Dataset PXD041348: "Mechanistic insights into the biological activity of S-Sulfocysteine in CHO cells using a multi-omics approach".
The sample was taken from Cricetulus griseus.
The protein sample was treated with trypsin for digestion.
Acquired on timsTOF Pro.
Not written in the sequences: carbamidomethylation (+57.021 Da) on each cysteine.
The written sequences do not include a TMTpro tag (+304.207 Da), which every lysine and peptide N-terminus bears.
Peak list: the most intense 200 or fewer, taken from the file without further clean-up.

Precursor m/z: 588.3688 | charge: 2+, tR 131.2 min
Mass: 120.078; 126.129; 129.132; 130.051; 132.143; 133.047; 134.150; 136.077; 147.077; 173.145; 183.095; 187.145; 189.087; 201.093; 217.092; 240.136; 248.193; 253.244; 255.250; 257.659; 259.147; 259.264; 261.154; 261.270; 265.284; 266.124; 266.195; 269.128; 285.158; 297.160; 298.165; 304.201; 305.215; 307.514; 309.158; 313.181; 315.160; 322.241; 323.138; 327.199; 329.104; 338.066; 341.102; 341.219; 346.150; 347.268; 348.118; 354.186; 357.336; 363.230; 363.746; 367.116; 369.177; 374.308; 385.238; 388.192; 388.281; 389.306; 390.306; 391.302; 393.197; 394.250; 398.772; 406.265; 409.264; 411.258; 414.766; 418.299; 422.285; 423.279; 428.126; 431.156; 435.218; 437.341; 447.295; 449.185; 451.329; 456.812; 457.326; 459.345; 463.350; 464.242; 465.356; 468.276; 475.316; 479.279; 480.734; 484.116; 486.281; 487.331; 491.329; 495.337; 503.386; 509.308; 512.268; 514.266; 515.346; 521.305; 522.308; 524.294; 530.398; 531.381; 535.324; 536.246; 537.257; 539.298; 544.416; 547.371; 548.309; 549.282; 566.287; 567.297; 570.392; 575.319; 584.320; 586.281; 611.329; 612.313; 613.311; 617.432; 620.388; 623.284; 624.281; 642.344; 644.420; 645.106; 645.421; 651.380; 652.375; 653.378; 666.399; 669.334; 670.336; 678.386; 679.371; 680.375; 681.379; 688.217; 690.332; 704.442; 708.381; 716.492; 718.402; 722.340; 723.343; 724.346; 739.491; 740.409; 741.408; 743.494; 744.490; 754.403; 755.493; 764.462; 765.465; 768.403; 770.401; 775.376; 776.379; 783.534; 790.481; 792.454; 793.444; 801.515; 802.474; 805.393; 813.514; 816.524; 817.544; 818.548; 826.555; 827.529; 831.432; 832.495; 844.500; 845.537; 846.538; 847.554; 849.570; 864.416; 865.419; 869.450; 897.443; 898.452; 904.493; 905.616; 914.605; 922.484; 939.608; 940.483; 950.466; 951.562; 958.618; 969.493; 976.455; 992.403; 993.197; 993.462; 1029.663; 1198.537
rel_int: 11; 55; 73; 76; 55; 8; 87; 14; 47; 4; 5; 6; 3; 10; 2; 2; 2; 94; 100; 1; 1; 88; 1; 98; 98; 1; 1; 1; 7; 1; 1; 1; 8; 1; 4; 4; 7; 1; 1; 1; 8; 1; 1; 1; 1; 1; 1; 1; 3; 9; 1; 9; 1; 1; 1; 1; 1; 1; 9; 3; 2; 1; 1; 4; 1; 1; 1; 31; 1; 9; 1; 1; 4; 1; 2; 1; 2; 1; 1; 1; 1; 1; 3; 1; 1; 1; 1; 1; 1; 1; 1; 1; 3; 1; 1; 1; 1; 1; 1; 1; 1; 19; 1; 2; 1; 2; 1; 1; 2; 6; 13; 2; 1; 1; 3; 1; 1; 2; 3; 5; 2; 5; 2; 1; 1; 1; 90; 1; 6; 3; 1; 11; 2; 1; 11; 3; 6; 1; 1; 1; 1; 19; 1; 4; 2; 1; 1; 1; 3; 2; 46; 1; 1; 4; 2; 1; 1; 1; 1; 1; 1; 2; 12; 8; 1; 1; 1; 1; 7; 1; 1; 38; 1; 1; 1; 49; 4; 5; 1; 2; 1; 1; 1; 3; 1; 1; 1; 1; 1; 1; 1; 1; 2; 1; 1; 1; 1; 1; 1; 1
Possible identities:
- LLGGVTIAQ (confidence 0.99)
Modifications: only the fixed ones | Elemental formula: C47[13C]7H95N11[15N]2O15 | Backbone bonds with an ion: 7 of 8 | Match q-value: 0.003 | Peptide ends: one end was not made by the enzyme | Residues the ladder does not order: none
Ion assignments:
| m/z | ion |
|---|---|
| 126.13 | tag reporter |
| 129.13 | tag reporter |
| 132.14 | tag reporter |
| 134.15 | tag reporter |
| 147.08 | y1 |
| 305.22 | cleaved tag |
| 327.20 | internal LGGV |
| 390.31 | a1 |
| 418.30 | b1 |
| 503.39 | a2 |
| 531.38 | b2 |
| 570.39 | b3-H2O |
| 617.43 | a4 |
| 645.42 | b4 |
| 716.49 | a5 |
| 741.41 | y8-NH3 |
| 744.49 | b5 |
| 817.54 | a6 |
| 818.55 | a6 iso1 |
| 827.53 | b6-H2O |
| 845.54 | b6 |
| 846.54 | b6 iso1 |
| 958.62 | b7 |
| 1029.66 | b8 |